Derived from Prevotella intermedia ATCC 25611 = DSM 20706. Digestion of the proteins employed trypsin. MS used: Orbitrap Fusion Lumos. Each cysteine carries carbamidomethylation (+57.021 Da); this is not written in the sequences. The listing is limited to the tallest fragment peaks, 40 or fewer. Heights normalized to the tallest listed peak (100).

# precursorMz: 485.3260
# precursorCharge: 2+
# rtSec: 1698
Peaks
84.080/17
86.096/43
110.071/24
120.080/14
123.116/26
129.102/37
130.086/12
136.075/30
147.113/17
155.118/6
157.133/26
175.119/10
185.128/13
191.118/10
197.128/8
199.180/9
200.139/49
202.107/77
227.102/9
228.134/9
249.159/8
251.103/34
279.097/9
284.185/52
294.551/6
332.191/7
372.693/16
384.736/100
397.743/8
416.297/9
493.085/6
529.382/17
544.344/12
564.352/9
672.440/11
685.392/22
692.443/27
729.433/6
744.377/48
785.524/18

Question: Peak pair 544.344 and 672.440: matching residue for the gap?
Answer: Here the gap is 128.096, a match for lysine (K) with its residue mass of 128.095.

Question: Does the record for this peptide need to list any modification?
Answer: The answer is no.

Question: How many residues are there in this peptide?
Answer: 9 residues long.

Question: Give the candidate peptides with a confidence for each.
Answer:
- AILKLVNAK: 99%

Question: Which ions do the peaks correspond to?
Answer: K-NH3 immonium (84.08), L/I immonium (86.10), y(1)-H2O (129.10), y(1)-NH3 (130.09), y(1) (147.11), a(2) (157.13), b(2) (185.13), y(2)-H2O (200.14), y(3) (332.19), y(5) (544.34), y(6) (672.44), y(7) (785.52)